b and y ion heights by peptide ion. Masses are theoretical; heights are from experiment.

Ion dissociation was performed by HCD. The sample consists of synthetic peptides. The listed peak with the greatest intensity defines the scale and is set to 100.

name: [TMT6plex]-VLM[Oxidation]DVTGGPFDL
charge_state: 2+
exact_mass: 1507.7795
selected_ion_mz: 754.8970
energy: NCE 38
mz	I	Ion
132.102	7	y1+
247.129	14	y2+
329.239	34	b1+
394.197	5	y3+
442.323	33	b2+
491.250	24	y4+
548.271	5	y5+
589.358	18	b3+
605.293	2	y6+
704.385	100	b4+
803.453	46	b5+
904.501	33	b6+
961.523	25	b7+
1018.544	76	b8+
1262.665	2	b10+
1377.692	3	b11+

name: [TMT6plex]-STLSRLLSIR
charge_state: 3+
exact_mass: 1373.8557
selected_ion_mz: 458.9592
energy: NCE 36
mz	I	Ion
175.119	100	y1+
288.203	6	y2+
301.205	3	y5++
317.202	7	b1+
375.235	27	y3+
379.256	2	y6++
387.737	24	b5++
418.250	27	b2+
422.772	5	y7++
444.279	27	b6++
479.314	2	y8++
488.319	35	y4+
500.821	10	b7++
529.838	8	y9++
531.334	24	b3+
544.337	47	b8++
600.879	23	b9++
601.403	54	y5+
618.366	10	b4+

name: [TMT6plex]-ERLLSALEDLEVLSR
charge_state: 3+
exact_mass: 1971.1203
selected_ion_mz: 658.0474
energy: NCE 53
mz	I	Ion
175.119	100	y1+
258.161	69	b2++
262.151	30	y2+
314.703	11	b3++
359.213	42	b1+
371.245	10	b4++
375.235	21	y3+
414.761	22	b5++
450.279	26	b6++
474.303	42	y4+
506.821	16	b7++
515.314	21	b2+
571.343	22	b8++
603.346	15	y5+
628.398	8	b3+
628.856	60	b9++
716.430	32	y6+
741.482	7	b4+
828.514	18	b5+
831.457	8	y7+
899.551	16	b6+
960.500	4	y8+
1012.635	4	b7+
1073.584	3	y9+
1141.678	5	b8+
1256.705	21	b9+

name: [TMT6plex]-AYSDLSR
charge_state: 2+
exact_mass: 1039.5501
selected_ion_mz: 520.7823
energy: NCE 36
mz	I	Ion
175.119	37	y1+
262.151	5	y2+
301.207	16	b1+
375.235	68	y3+
464.271	9	b2+
490.262	2	y4+
551.303	7	b3+
577.294	4	y5+
666.330	100	b4+
740.357	11	y6+
779.414	20	b5+
866.446	12	b6+

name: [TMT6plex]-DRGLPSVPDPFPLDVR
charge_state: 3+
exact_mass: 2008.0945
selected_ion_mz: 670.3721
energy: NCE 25
mz	I	Ion
175.119	4	y1+
274.187	75	y2+
300.179	1	y5++
336.206	2	b4++
422.240	7	y7++
428.248	4	b6++
477.782	21	b7++
526.309	3	b8++
528.280	14	y9++
583.822	100	b9++
599.351	10	y5+
632.348	2	b10++
705.883	9	b11++
746.420	1	y6+
810.951	1	b13++
843.472	54	y7+
855.489	2	b6+
868.464	74	b14++
917.999	2	b15++
954.557	18	b7+
958.499	3	y8+
1055.552	12	y9+
1166.637	6	b9+
1410.758	1	b11+

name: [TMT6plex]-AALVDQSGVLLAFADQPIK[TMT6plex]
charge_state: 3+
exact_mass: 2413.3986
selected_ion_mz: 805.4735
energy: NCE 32
mz	I	Ion
245.184	2	y2++
293.710	4	y3++
301.207	2	b1+
376.276	36	y1+
485.328	8	b3+
489.360	7	y2+
584.397	19	b4+
586.413	100	y3+
699.424	10	b5+
714.471	17	y4+
827.482	11	b6+
829.498	35	y5+
900.535	26	y6+
914.514	7	b7+
971.536	39	b8+
1047.604	28	y7+
1070.604	34	b9+
1118.641	17	y8+
1183.688	20	b10+
1231.725	5	y9+
1296.772	10	b11+
1367.810	9	b12+
1514.878	2	b13+

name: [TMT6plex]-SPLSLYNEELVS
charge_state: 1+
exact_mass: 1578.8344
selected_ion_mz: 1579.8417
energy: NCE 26
mz	I	Ion
317.202	4	b1+
527.339	6	b3+
614.371	7	b4+
727.455	16	b5+
890.518	17	b6+
1004.561	13	b7+
1133.604	21	b8+
1262.647	33	b9+
1263.647	11	y11+
1375.731	56	b10+
1474.799	100	b11+

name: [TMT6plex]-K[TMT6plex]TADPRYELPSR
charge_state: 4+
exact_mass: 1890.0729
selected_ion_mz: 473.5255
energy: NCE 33
mz	I	Ion
175.119	2	y1+
359.204	1	y3+
380.260	2	b3++
437.774	100	b4++
472.288	2	y4+
509.277	82	y8++
764.394	2	y6+

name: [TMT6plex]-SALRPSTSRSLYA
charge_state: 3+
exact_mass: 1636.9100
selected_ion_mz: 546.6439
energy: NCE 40
mz	I	Ion
253.118	50	y2+
317.202	24	b1+
329.216	82	b4++
377.742	3	b5++
388.239	100	b2+
421.258	8	b6++
471.782	10	b7++
491.254	7	y9++
501.323	58	b3+
515.298	18	b8++
569.304	3	y10++
593.349	6	b9++
625.846	3	y11++
661.365	11	y12++
696.367	14	y6+
797.415	15	y7+
884.447	24	y8+
981.500	81	y9+

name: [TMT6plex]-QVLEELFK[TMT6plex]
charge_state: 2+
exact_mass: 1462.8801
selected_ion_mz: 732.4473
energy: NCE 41
mz	I	Ion
358.229	100	b1+
376.276	94	y1+
457.297	52	b2+
523.344	65	y2+
570.381	32	b3+
636.428	23	y3+
699.424	38	b4+
765.471	21	y4+
828.466	78	b5+
894.513	18	y5+
941.551	34	b6+
1007.597	21	y6+
1088.619	21	b7+
1106.666	17	y7+

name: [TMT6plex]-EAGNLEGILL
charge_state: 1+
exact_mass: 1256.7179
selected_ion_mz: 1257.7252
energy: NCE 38
mz	I	Ion
245.186	3	y2+
359.213	54	b1+
430.250	27	b2+
487.271	25	b3+
601.314	100	b4+
714.398	32	b5+
843.441	41	b6+
900.462	58	b7+
1013.547	13	b8+
1126.631	5	b9+

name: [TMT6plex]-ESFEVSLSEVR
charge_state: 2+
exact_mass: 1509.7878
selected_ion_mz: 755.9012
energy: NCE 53
mz	I	Ion
175.119	100	y1+
274.187	51	y2+
359.213	62	b1+
403.230	2	y3+
446.245	62	b2+
490.262	2	y4+
593.313	35	b3+
722.356	53	b4+
789.446	1	y7+
821.424	7	b5+
908.456	3	b6+

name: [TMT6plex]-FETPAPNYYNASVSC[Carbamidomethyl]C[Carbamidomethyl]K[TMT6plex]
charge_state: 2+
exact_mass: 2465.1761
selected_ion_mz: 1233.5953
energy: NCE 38
mz	I	Ion
376.276	25	y1+
377.239	45	b1+
506.281	100	b2+
536.306	23	y2+
607.329	62	b3+
696.337	21	y3+
704.382	6	b4+
775.419	38	b5+
783.369	47	y4+
882.438	15	y5+
969.469	21	y6+
986.514	7	b7+
1040.507	11	y7+
1149.578	4	b8+
1154.550	12	y8+
1312.641	2	b9+
1317.613	7	y9+
1426.684	1	b10+
1480.676	2	y10+
1497.721	1	b11+
1691.772	4	y12+